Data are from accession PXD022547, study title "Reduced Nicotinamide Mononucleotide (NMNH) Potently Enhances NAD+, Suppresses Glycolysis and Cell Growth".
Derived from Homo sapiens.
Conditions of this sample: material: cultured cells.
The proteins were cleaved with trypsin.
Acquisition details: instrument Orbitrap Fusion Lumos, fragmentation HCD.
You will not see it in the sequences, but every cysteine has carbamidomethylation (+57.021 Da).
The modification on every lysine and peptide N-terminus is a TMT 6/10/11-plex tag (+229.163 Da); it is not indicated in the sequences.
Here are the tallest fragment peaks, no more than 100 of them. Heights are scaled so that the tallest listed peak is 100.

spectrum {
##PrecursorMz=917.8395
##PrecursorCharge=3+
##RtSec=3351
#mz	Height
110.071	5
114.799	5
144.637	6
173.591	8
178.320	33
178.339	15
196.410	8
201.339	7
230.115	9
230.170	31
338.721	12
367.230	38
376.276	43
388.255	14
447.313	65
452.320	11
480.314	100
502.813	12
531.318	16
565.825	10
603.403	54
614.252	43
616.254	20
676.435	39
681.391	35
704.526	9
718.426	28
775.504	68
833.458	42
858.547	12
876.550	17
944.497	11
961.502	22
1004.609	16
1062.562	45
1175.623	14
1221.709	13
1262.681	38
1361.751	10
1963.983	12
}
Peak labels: [(376.276, "y1"), (447.313, "y2"), (603.403, "y4"), (718.426, "y5"), (833.458, "y6"), (1062.562, "y8"), (367.230, "b1"), (480.314, "b2"), (676.435, "b4"), (338.721, "b4^2"), (775.504, "b5"), (388.255, "b5^2"), (876.550, "b6"), (1004.609, "b7"), (502.813, "b7^2"), (531.318, "b8^2"), (681.391, "b11^2"), (944.497, "y7-NH3"), (858.547, "b6-H2O"), (565.825, "b9-H2O^2"), (452.320, "a2"), (230.115, "internal TQ"), (110.071, "H immonium"), (230.170, "cleaved tag")]
Interpretation: HIPVVTQGSNVQSLTQDDGVAK
Confidence: 99%
Chemical formula: C113[13C]8H201N31[15N]2O39 | Calculated mass: 2750.4969 Da | Explained intensity: 74% | Bonds covered: 14 of 21 | Protein: Complement C3 (C3, Q2UVX4) | Position in protein: 385-406 | Protein's organism: Bos taurus